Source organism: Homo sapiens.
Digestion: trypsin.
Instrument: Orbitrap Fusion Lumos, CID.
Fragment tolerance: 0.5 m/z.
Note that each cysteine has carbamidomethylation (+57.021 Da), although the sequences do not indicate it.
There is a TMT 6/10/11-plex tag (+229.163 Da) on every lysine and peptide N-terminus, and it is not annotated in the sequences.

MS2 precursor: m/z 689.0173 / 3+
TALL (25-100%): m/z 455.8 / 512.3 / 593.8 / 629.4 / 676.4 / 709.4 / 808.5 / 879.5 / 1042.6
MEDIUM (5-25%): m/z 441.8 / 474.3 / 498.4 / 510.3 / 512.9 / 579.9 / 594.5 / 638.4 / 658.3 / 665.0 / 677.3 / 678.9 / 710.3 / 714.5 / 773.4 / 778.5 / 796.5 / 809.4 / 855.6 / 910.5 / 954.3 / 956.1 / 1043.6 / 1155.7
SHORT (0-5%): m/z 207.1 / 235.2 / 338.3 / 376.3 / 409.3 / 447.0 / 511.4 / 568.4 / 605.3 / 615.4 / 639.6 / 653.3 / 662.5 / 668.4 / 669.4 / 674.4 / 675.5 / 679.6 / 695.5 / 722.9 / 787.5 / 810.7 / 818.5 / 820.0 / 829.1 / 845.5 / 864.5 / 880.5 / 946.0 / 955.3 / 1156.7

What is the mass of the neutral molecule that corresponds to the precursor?
By the relation M = (m/z − 1.00728) × 3, M is 2064.030 Da.

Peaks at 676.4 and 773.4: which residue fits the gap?
The separation is 97.0, consistent with proline (P) at residue mass 97.1.

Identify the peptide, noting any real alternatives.
1) EDMAPHIYAVAQTAYR [99%]

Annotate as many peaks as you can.
338.3 y2, 409.3 y3, 510.3 y4, 638.4 y5, 709.4 y6, 808.5 y7, 879.5 y8, 1042.6 y9, 1155.7 y10, 695.5 y12++, 796.5 y14++, 474.3 b2, 605.3 b3, 676.4 b4, 773.4 b5, 910.5 b6, 455.8 b6++, 512.3 b7++, 593.8 b8++, 629.4 b9++, 678.9 b10++, 714.5 b11++, 778.5 b12++, 829.1 b13++, 864.5 b14++, 946.0 b15++, 511.4 y4 13C, 677.3 b4 13C, 710.3 y6 13C, 809.4 y7 13C, 880.5 y8 13C, 1043.6 y9 13C, 1156.7 y10 13C

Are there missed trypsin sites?
None.

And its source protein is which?
Unconventional myosin-XVIIIa (MYO18A, Q92614), residues 468 to 483.

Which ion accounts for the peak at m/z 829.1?
That's b13++ at m/z 829.1, in other words the first 13 residues (EDMAPHIYAVAQT), charge 2+.

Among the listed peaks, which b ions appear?
b2, b3, b4, b5, b6, b7, b8, b9, b10, b11, b12, b13, b14 and b15.